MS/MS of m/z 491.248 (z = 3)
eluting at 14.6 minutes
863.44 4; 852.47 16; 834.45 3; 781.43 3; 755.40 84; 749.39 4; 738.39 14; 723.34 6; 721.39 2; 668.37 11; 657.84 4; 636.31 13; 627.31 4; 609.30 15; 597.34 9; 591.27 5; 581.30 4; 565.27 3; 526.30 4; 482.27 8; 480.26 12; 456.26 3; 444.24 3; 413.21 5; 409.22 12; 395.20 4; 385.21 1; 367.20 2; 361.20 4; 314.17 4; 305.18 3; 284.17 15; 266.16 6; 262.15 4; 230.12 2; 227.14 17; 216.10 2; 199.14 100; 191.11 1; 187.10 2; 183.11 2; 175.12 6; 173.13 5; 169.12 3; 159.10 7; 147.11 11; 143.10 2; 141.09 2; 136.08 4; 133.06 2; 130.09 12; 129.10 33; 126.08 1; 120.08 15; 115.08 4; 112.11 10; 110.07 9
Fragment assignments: 175.12 is y1 +R, 262.15 is y2 +S, 409.22 is y3 +F, 480.26 is y4 +A, 609.30 is y5 +E, 723.34 is y6 +N, 565.27 is b4, 636.31 is b5 +A, 749.39 is b6 +L, 863.44 is b7 +N, 110.07 is immonium H, 120.08 is immonium F
What it could be:
#1 [+57.0215]-LQHEALNEAFSR, probability 30%
#2 LQH[+57.0215]EALNEAFSR, probability 30%
#3 LQHE[+57.0215]ALNEAFSR, probability 10%
Observed mass: 1470.722 Da

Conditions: The sample originates from Homo sapiens. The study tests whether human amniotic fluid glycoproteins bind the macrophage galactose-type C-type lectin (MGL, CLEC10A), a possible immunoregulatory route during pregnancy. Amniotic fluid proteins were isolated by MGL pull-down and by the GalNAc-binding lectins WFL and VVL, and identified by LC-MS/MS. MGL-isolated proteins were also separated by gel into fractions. Sample details: material: amniotic fluid. Protein cleavage by trypsin. The mass spectrometer used for acquisition was Orbitrap Exploris 480.